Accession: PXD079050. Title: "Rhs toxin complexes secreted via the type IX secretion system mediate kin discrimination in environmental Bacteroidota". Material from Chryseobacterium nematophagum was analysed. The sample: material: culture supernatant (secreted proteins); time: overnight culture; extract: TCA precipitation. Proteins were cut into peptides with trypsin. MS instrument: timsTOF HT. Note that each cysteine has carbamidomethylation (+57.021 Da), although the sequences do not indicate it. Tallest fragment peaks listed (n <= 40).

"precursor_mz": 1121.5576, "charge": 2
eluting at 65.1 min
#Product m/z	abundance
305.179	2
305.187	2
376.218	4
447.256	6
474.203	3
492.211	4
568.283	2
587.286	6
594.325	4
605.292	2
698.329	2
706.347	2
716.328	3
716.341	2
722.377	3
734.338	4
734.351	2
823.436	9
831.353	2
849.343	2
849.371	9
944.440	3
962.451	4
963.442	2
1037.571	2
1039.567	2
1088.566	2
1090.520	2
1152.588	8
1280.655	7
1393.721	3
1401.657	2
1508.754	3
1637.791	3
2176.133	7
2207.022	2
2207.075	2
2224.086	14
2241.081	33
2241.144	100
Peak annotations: 305.179: y_3, 376.218: y_4, 447.256: y_5, 594.325: y_6, 722.377: y_7, 823.436: y_8, 1037.571: y_10, 1152.588: y_11, 1280.655: y_12, 1393.721: y_13, 1508.754: y_14, 1637.791: y_15, 492.211: b_5, 605.292: b_6, 734.338: b_7, 849.371: b_8, 962.451: b_9, 1090.520: b_10, 568.283: y_11-NH3^2+, 474.203: b_5-H2O, 587.286: b_6-H2O, 716.328: b_7-H2O, 831.353: b_8-H2O, 944.440: b_9-H2O, 1401.657: b_13-H2O, 706.347: a_7
Putative peptide: ASTMTLEDIQDTITQFAASAK, near certain, 99%
Modified residues: none
Molecular formula: C95H156N24O36S
Taxon: Chryseobacterium nematophagum
Stretches of unproven order: A1-T5, T12-I13, S19-K21